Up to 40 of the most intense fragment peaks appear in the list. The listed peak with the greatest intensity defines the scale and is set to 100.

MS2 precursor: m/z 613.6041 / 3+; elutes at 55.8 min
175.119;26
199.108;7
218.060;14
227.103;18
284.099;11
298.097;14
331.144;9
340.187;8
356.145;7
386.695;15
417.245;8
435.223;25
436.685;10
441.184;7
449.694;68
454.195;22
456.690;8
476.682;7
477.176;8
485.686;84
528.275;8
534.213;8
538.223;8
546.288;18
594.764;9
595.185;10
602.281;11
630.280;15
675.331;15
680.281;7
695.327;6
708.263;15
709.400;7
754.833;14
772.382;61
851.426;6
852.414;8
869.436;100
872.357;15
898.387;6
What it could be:
  C(+57.02)GLPEIFDPPEELER with a calcium ion in place of two protons (+37.947 Da) (unlocalised) (90%)
Species: Homo sapiens
Measured neutral mass: 1837.790 Da
Fragment assignments:
175.12 y1
199.11 int. PE-CO
218.06 b2
227.10 int. PE
331.14 b3
356.15 int. PEE
386.70 y6 2+
417.25 y3
435.22 y7 2+
528.28 y4-H2O
546.29 y4
595.19 b5
675.33 y5
695.33 int. PPEELE
708.26 b6
754.83 y12 2+
772.38 y6
851.43 y7-H2O
852.41 y7-NH3
869.44 y7

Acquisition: Biological source: Homo sapiens. Sample details: strain: HEK293T; material: cells; treatment: paclitaxel (mitotic arrest); time: mitosis; medium: DMEM with 10% fetal bovine serum; extract: anti-FLAG immunoprecipitation, in-gel digest. Proteolytic enzyme: trypsin. Instrument: Q Exactive HF, HCD.